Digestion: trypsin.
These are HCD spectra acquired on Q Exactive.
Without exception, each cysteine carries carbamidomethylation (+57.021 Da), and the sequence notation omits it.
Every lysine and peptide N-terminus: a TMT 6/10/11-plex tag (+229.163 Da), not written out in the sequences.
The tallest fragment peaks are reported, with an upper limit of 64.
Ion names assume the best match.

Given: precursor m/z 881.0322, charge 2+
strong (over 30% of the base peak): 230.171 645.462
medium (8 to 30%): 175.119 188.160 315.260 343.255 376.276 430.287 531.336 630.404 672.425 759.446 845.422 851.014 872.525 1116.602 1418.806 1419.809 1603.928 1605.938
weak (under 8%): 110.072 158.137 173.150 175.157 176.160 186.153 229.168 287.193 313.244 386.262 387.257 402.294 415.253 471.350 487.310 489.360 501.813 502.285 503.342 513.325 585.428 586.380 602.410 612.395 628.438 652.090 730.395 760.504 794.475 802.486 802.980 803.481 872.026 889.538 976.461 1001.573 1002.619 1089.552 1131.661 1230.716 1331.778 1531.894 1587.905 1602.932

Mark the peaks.
175.119 y1; 645.462 y3; 889.538 y5; 1002.619 y6; 501.813 y6^2+; 1131.661 y7; 1331.778 y9; 1418.806 y10; 343.255 b1; 430.287 b2; 531.336 b3; 630.404 b4; 759.446 b5; 872.525 b6; 1001.573 b7; 1116.602 b8; 628.438 y3-NH3; 513.325 b3-H2O; 612.395 b4-H2O; 315.260 a1; 402.294 a2; 503.342 a3; 602.410 a4; 872.026 precursor-H2O^2+; 471.350 internal LK; 586.380 internal DLK; 230.171 whole tag; 1419.809 y10 13C

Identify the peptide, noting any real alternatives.
ISTVELEDLKR
Confidence: high, 99%